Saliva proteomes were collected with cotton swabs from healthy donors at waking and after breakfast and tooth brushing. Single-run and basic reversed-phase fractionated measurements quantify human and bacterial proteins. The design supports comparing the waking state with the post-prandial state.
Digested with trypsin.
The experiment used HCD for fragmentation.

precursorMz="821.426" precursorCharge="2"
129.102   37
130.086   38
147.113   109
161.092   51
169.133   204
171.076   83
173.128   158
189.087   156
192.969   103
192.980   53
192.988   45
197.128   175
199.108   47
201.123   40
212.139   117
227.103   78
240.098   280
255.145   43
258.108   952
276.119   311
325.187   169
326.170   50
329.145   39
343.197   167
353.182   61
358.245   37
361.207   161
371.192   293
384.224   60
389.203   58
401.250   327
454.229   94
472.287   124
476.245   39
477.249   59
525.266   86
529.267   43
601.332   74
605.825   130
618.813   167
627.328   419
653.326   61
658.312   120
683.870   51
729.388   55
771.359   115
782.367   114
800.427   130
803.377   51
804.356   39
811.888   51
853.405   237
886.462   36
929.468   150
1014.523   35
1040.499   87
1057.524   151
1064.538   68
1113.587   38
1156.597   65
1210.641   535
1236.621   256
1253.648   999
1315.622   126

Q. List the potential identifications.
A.
* TSSIPVQEAQEAPR(cit)K (high)

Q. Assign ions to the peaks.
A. y11 1253.648, b3-H2O 258.108, y11²⁺ 627.328, y3 401.250, b3 276.119, b4-H2O 371.192, y11-NH3 1236.621, internal PV-CO 169.133, internal PV 197.128, internal PVQ 325.187, y11-NH3²⁺ 618.813, a4 361.207, internal SI-CO 173.128, b2 189.087, y9 1057.524, y8 929.468, y7 800.427, y4 472.287, y1 147.113, internal PVQE 454.229, y9-NH3 1040.499, internal PVQEA 525.266, b2-H2O 171.076, y5 601.332, y10 1156.597, internal PVQEAQ 653.326, y3-NH3 384.224, b4 389.203, y6 729.388, a2 161.092, y12²⁺ 683.870, internal PR(cit) 255.145, y9²⁺ 529.267, internal SI 201.123, internal QEA 329.145, y1-NH3 130.086, y1-H2O 129.102